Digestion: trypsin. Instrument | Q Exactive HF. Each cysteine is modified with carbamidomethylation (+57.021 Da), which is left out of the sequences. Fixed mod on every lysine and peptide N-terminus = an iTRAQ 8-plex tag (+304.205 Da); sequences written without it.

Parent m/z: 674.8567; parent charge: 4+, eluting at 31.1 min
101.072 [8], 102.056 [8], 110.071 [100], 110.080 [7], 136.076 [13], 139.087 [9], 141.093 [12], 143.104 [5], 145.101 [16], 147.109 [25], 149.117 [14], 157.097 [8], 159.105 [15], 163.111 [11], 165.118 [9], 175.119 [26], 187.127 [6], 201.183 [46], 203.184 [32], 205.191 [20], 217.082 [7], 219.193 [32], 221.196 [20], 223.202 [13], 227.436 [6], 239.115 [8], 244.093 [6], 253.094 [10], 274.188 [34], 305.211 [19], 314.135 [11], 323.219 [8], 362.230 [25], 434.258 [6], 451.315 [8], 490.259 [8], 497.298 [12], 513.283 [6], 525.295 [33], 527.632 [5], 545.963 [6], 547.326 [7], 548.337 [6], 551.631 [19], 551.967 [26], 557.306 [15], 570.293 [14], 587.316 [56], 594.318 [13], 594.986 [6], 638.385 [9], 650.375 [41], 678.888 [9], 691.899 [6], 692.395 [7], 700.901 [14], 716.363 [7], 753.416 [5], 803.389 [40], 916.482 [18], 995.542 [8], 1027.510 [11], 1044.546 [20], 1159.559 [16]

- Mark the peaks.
  101.072 Imm-Q | 102.056 Imm-E | 110.071 Imm-H | 136.076 Imm-Y | 175.119 y1 | 217.082 DT internal | 239.115 TH internal | 244.093 DQ internal | 253.094 HD internal | 274.188 y2 | 305.211 cleaved tag | 314.135 SEP internal | 362.230 b1 | 490.259 y4 | 497.298 a2 | 513.283 b8^3 | 525.295 b2 | 548.337 KD internal | 551.631 b9^3 | 551.967 b9^3 isotope | 570.293 y5-NH3 | 587.316 y5 | 594.318 b10^3 | 638.385 b3 | 650.375 b6^2 | 691.899 b7-H2O^2 | 692.395 b7-NH3^2 | 700.901 b7^2 | 716.363 y6 | 803.389 y7 | 916.482 y8 | 1027.510 y9-NH3 | 1044.546 y9 | 1159.559 y10

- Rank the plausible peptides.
  GYLNKDTHDQLSEPSEVR
Conf.: firm
Alternative assignments: none close